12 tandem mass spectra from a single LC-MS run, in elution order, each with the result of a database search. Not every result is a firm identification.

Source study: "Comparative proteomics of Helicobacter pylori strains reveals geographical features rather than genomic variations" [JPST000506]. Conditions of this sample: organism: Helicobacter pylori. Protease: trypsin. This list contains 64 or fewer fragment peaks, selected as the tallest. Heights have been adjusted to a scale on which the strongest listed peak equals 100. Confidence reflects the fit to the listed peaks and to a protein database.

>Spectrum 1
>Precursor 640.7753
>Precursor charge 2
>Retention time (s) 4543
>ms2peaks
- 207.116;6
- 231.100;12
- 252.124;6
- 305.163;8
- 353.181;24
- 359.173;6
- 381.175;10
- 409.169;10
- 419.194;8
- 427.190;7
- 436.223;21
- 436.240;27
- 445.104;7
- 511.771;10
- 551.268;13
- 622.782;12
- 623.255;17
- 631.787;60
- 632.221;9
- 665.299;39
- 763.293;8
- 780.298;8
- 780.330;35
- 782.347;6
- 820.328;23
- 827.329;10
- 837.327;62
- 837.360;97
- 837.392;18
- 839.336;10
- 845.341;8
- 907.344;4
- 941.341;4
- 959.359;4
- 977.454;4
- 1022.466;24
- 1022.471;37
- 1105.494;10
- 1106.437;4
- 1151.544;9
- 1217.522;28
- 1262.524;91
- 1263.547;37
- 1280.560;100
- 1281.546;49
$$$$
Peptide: EEK[Carbamidomethyl]GDNDNFR
Conf.: medium
Other candidates: nothing close
Observed mass: 1279.536 Da
Explained peaks: [(436.223, "y3 +NFR"), (551.268, "y4 +D"), (665.299, "y5 +N"), (780.330, "y6 +D"), (837.360, "y7 +G"), (1022.466, "y8 +K[Carbamidomethyl]"), (845.341, "b7"), (959.359, "b8 +N"), (1106.437, "b9 +F"), (305.163, "y2-NH3"), (763.293, "y6-NH3"), (820.328, "y7-NH3"), (427.190, "b3-NH3"), (827.329, "b7-H2O"), (941.341, "b8-H2O"), (231.100, "a2")]

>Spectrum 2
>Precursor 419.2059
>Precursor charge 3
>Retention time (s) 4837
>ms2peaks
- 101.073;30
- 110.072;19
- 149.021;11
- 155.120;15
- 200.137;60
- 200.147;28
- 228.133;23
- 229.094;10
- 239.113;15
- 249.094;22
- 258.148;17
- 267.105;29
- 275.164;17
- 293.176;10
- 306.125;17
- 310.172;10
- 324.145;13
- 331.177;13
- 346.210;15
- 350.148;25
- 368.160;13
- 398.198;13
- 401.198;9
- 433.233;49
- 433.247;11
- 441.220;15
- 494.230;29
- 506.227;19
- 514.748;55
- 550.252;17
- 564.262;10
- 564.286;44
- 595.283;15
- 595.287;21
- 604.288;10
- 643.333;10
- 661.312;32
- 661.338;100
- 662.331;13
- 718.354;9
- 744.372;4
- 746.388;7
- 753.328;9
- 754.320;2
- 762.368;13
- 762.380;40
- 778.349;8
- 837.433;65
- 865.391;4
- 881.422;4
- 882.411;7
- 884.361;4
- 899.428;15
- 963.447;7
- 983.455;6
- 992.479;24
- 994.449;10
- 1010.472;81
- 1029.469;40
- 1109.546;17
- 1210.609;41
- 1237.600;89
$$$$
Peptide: [Carbamidomethyl]-AVEHTPMSAQK
Conf.: medium
Other candidates: nothing close
Observed mass: 1254.596 Da
Explained peaks: [(346.210, "y3 +AQK"), (433.247, "y4 +S"), (564.286, "y5 +M"), (661.338, "y6 +P"), (331.177, "y6^2"), (762.380, "y7 +T"), (899.428, "y8 +H"), (514.748, "y9^2 +E"), (228.133, "b2 +[Carbamidomethyl]-AV"), (494.230, "b4 +EH"), (595.283, "b5 +T"), (258.148, "y2-NH3"), (643.333, "y6-H2O"), (744.372, "y7-H2O"), (881.422, "y8-H2O"), (882.411, "y8-NH3"), (441.220, "y8-H2O^2"), (1010.472, "y9-H2O"), (506.227, "y9-NH3^2"), (1109.546, "y10-H2O"), (963.447, "b9-H2O"), (101.073, "a1"), (200.137, "a2"), (239.113, "internal HT"), (350.148, "internal EHT-H2O"), (368.160, "internal EHT"), (110.072, "immonium H")]

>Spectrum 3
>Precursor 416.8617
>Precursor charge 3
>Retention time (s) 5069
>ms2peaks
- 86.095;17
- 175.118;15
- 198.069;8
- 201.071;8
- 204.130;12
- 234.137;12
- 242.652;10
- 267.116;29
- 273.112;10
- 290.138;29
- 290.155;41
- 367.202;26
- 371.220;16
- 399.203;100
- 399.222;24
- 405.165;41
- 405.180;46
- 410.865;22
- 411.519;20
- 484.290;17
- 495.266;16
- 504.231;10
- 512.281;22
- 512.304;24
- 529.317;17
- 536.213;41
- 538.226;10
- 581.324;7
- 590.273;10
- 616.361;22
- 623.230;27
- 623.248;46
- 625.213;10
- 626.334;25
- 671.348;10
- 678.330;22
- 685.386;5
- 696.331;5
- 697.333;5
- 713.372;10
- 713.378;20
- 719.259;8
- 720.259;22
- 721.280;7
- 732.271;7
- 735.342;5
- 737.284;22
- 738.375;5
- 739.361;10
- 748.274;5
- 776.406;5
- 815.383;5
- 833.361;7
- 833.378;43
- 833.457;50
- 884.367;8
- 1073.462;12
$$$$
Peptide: [Carbamidomethyl]-RGQINSMDDR
Conf.: medium
Other candidates: nothing close
Observed mass: 1247.563 Da
Explained peaks: [(175.118, "y1 +R"), (405.180, "y3 +DD"), (536.213, "y4 +M"), (623.248, "y5 +S"), (737.284, "y6 +N"), (399.203, "b3 +[Carbamidomethyl]-RGQ"), (626.334, "b5 +IN"), (713.372, "b6 +S"), (720.259, "y6-NH3"), (833.361, "y7-NH3"), (495.266, "b4-NH3"), (696.331, "b6-NH3"), (371.220, "a3"), (410.865, "precursor-H2O^3"), (86.095, "immonium L/I")]

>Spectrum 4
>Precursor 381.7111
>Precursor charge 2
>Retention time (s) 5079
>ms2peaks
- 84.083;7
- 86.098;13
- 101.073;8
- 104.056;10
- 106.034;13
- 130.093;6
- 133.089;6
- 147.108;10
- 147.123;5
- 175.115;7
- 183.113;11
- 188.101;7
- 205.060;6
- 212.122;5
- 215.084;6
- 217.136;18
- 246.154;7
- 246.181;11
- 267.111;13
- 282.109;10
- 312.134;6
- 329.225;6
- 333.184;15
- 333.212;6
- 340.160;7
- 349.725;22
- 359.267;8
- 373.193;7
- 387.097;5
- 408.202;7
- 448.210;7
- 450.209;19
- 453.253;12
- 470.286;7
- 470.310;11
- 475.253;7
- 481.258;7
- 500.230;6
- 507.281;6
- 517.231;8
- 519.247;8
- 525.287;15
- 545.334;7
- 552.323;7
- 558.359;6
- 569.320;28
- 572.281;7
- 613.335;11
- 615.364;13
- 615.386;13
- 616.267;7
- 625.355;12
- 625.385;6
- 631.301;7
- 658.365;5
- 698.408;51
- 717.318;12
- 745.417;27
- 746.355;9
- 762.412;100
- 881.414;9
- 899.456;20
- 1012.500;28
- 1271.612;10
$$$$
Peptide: M[Oxidation]GAQLVK
Conf.: medium
Other candidates: nothing close
Observed mass: 761.408 Da
Explained peaks: [(246.181, "y2 +VK"), (359.267, "y3 +L"), (558.359, "y5 +AQ"), (615.386, "y6 +G"), (340.160, "b4-CH4SO"), (373.193, "precursor-NH3^2"), (86.098, "immonium L/I")]

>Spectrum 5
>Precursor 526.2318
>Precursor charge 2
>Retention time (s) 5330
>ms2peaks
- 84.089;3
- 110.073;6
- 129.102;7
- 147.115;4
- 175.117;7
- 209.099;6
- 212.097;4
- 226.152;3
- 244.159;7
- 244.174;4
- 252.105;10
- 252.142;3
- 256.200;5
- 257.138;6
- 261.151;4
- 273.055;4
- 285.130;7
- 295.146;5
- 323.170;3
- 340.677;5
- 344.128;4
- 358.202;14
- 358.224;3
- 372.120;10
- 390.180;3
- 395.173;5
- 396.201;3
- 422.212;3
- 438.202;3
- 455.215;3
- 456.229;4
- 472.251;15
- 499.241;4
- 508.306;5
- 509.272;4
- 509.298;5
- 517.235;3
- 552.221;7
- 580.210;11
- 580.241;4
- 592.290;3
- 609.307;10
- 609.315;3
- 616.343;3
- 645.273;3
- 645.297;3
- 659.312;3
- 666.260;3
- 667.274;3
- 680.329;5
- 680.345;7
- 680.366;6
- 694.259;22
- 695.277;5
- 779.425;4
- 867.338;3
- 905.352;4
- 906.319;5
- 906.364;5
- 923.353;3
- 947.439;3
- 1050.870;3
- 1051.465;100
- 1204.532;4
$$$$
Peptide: C[Pyro-carbamidomethyl]EVAHNPNK
Conf.: medium
Other candidates: nothing close
Observed mass: 1050.449 Da
Explained peaks: [(147.115, "y1 +K"), (261.151, "y2 +N"), (358.202, "y3 +P"), (472.251, "y4 +N"), (609.307, "y5 +H"), (680.345, "y6 +A"), (340.677, "y6^2"), (779.425, "y7 +V"), (273.055, "b2 +C[Pyro-carbamidomethyl]E"), (372.120, "b3 +V"), (580.210, "b5 +AH"), (694.259, "b6 +N"), (905.352, "b8 +PN"), (129.102, "y1-H2O"), (592.290, "y5-NH3"), (344.128, "a3"), (552.221, "a5"), (666.260, "a6"), (517.235, "precursor-H2O^2"), (1051.465, "precursor"), (422.212, "internal VAHN"), (110.073, "immonium H")]

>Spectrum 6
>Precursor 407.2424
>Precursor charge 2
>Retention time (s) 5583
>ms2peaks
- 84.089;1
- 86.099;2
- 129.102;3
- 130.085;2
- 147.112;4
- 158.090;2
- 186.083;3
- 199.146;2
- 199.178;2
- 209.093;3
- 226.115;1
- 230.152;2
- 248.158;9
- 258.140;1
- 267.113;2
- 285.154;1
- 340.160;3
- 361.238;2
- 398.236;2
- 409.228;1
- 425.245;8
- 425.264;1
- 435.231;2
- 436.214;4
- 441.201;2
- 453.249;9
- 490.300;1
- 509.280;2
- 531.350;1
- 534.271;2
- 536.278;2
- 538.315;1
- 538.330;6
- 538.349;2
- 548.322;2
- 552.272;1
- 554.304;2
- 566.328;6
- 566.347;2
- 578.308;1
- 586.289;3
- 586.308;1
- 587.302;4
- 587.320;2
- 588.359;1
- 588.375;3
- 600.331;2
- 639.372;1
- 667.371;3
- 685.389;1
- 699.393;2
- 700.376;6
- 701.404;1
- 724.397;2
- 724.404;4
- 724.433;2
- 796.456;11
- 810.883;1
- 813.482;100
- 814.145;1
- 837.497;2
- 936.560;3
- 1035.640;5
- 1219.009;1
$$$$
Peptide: KN[Ammonia-loss]GGIITK
Conf.: medium
Other candidates: nothing close
Observed mass: 812.470 Da
Explained peaks: [(147.112, "y1 +K"), (248.158, "y2 +T"), (361.238, "y3 +I"), (531.350, "y5 +GI"), (588.375, "y6 +G"), (685.389, "y7 +N[Ammonia-loss]"), (226.115, "b2 +KN[Ammonia-loss]"), (340.160, "b4 +GG"), (453.249, "b5 +I"), (566.328, "b6 +I"), (667.371, "b7 +T"), (129.102, "y1-H2O"), (130.085, "y1-NH3"), (230.152, "y2-H2O"), (209.093, "b2-NH3"), (435.231, "b5-H2O"), (436.214, "b5-NH3"), (548.322, "b6-H2O"), (538.330, "a6"), (398.236, "precursor-H2O^2"), (813.482, "precursor"), (86.099, "immonium L/I")]

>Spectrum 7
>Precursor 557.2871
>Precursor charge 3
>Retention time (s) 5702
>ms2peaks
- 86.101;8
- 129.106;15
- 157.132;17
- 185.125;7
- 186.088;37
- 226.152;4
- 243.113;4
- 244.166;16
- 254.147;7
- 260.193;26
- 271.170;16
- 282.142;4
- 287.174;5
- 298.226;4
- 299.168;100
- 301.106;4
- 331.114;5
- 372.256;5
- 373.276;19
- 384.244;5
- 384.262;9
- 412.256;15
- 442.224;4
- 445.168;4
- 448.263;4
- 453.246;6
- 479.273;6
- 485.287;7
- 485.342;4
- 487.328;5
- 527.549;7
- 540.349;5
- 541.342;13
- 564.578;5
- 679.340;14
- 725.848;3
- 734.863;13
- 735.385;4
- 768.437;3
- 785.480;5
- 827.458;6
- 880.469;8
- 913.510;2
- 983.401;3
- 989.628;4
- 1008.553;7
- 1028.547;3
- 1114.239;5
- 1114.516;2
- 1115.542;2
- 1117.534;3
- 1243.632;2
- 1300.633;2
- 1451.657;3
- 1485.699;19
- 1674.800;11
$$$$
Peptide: ALQNQSDQN[Deamidated]NAIKPK
Conf.: low
Other candidates: ALQNQSDQNN[Deamidated]AIKPK - very low; ALQNQSDQ[Deamidated]NNAIKPK - very low
Same sequence; the site is what is uncertain.
Observed mass: 1668.839 Da
Explained peaks (first sequence): [(244.166, "y2 +PK"), (372.256, "y3 +K"), (485.342, "y4 +I"), (913.510, "y8"), (1028.547, "y9 +D"), (1243.632, "y11 +QS"), (679.340, "y12^2 +N"), (185.125, "b2 +AL"), (768.437, "y7-NH3"), (734.863, "y13-NH3^2"), (983.401, "b9-NH3"), (157.132, "a2")]

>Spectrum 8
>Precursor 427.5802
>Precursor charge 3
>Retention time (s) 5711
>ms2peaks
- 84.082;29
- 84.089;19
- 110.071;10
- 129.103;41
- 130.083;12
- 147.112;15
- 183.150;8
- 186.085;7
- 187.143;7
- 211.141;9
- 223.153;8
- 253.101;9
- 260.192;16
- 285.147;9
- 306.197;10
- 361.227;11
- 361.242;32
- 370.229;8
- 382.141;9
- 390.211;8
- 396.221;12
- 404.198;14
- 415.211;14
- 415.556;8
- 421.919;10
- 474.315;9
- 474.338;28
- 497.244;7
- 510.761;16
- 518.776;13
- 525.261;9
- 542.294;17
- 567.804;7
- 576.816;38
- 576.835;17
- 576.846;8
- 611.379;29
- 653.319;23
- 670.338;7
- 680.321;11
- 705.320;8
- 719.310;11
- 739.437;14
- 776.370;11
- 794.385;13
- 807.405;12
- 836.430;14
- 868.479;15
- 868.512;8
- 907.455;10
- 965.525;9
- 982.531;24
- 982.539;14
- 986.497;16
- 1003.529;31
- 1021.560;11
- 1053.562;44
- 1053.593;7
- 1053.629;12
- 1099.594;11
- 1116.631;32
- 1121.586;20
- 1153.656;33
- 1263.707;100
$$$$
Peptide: KVANEQHITLK
Conf.: medium
Other candidates: nothing close
Observed mass: 1279.719 Da
Explained peaks: [(147.112, "y1 +K"), (260.192, "y2 +L"), (361.242, "y3 +T"), (474.338, "y4 +I"), (611.379, "y5 +H"), (306.197, "y5^2"), (739.437, "y6 +Q"), (370.229, "y6^2"), (868.479, "y7 +E"), (982.531, "y8 +N"), (1053.562, "y9 +A"), (576.816, "y10^2 +V"), (542.294, "b5"), (670.338, "b6 +Q"), (807.405, "b7 +H"), (1021.560, "b9 +IT"), (567.804, "b10^2 +L"), (129.103, "y1-H2O"), (130.083, "y1-NH3"), (361.227, "y6-H2O^2"), (518.776, "y9-NH3^2"), (211.141, "b2-NH3"), (396.221, "b4-NH3"), (525.261, "b5-NH3"), (653.319, "b6-NH3"), (1003.529, "b9-H2O"), (1116.631, "b10-H2O"), (186.085, "internal AN"), (110.071, "immonium H")]

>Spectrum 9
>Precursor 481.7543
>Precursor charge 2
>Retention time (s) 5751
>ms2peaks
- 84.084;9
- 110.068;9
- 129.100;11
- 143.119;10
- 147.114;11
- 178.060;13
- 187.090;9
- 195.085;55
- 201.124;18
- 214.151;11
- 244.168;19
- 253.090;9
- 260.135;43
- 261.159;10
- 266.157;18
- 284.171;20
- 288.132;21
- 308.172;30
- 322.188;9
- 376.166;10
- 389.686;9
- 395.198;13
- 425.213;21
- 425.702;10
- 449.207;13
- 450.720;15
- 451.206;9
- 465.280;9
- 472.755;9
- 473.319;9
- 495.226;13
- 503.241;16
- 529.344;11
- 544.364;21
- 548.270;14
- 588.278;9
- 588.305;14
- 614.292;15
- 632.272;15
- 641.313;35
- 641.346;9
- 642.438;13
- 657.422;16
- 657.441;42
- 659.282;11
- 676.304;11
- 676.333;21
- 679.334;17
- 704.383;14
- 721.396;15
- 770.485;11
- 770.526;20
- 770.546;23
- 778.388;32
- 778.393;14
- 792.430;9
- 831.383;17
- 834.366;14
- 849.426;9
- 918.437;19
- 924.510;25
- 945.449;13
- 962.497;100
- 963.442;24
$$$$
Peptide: IAHDIEHK
Conf.: high
Other candidates: nothing close
Precursor error: -4.2 ppm
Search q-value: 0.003
Observed mass: 961.494 Da
Explained peaks: [(147.114, "y1 +K"), (284.171, "y2 +H"), (641.313, "y5 +DIE"), (778.388, "y6 +H"), (849.426, "y7 +A"), (425.213, "y7^2"), (322.188, "b3 +IAH"), (679.334, "b6 +DIE"), (395.198, "y3-H2O"), (472.755, "precursor-H2O^2")]

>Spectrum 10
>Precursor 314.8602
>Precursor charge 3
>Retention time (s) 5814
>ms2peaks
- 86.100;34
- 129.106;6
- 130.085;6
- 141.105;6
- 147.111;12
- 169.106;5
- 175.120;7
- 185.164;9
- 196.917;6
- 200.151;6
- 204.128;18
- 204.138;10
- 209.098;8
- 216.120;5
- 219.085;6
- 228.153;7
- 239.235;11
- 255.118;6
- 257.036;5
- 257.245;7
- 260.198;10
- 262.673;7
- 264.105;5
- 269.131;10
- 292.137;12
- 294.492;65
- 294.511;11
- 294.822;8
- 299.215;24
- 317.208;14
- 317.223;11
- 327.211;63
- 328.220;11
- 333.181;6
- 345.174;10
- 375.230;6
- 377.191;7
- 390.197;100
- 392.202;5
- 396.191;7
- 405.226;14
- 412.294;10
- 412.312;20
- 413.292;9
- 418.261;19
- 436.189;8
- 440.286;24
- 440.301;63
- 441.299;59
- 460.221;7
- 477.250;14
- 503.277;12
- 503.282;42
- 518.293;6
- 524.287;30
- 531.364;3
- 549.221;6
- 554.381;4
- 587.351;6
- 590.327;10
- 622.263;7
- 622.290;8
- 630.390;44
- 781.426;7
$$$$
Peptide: RAVIIGE[Carbamidomethyl]K
Conf.: medium
Other candidates: nothing close
Observed mass: 941.559 Da
Explained peaks: [(147.111, "y1 +K"), (333.181, "y2 +E[Carbamidomethyl]"), (390.197, "y3 +G"), (503.282, "y4 +I"), (327.211, "b3 +RAV"), (440.301, "b4 +I"), (130.085, "y1-NH3"), (200.151, "a2"), (299.215, "a3")]

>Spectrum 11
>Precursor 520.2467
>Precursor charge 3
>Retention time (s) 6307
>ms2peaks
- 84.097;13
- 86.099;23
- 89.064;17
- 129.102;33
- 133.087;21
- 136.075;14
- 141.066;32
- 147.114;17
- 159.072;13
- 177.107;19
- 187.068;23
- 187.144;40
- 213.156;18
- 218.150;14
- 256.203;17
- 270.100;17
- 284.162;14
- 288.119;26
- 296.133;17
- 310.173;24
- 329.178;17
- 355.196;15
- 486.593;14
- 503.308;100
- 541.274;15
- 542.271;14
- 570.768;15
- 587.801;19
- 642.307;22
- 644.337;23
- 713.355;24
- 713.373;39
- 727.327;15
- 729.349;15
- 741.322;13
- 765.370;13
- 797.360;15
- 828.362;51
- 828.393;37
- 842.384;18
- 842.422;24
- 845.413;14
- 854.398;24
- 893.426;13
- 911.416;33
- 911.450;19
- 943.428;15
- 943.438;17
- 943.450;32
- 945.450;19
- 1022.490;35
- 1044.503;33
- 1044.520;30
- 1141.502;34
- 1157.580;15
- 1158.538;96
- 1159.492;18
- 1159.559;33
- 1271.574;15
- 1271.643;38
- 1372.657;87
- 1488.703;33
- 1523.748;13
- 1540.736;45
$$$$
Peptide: ADTINTTEATH[Carbamidomethyl]EAK
Conf.: medium
Other candidates: ADTINTTEATHE[Carbamidomethyl]AK - very low
Same sequence; the site is what is uncertain.
Observed mass: 1557.718 Da
Explained peaks (first sequence): [(147.114, "y1 +K"), (218.150, "y2 +A"), (541.274, "y4 +H[Carbamidomethyl]E"), (713.355, "y6 +AT"), (842.384, "y7 +E"), (943.450, "y8 +T"), (1044.503, "y9 +T"), (1158.538, "y10 +N"), (1271.643, "y11 +I"), (1372.657, "y12 +T"), (187.068, "b2 +AD"), (288.119, "b3 +T"), (129.102, "y1-H2O"), (329.178, "y3-H2O"), (1141.502, "y10-NH3"), (570.768, "y10-H2O^2"), (828.362, "b8-H2O"), (86.099, "immonium L/I")]

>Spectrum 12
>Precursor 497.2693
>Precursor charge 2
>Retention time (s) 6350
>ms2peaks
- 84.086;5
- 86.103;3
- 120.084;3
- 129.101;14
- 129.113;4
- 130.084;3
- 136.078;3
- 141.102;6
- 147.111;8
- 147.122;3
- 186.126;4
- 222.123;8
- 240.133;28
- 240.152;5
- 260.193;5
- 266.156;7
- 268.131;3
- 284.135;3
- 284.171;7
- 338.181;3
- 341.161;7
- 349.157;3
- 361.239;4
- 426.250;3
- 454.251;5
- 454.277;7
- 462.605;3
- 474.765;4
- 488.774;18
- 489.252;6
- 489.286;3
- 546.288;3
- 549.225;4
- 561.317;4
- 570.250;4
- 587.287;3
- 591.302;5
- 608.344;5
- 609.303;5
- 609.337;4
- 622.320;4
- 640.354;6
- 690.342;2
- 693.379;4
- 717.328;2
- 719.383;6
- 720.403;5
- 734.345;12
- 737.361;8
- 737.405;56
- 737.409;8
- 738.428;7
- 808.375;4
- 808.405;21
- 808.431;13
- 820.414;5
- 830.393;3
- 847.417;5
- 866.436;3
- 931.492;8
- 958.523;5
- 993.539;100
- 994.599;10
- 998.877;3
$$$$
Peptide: [Carbamidomethyl]-KAESNFLK
Conf.: low
Other candidates: K[Carbamidomethyl]AESNFLK - very low
Same sequence; the site is what is uncertain.
Observed mass: 992.524 Da
Explained peaks (first sequence): [(147.111, "y1 +K"), (260.193, "y2 +L"), (608.344, "y5 +SNF"), (808.431, "y7 +AE"), (186.126, "b1 +[Carbamidomethyl]-K"), (587.287, "b5"), (734.345, "b6 +F"), (847.417, "b7 +L"), (129.101, "y1-H2O"), (130.084, "y1-NH3"), (591.302, "y5-NH3"), (719.383, "y6-H2O"), (240.133, "b2-NH3"), (570.250, "b5-NH3"), (717.328, "b6-NH3"), (830.393, "b7-NH3"), (993.539, "precursor")]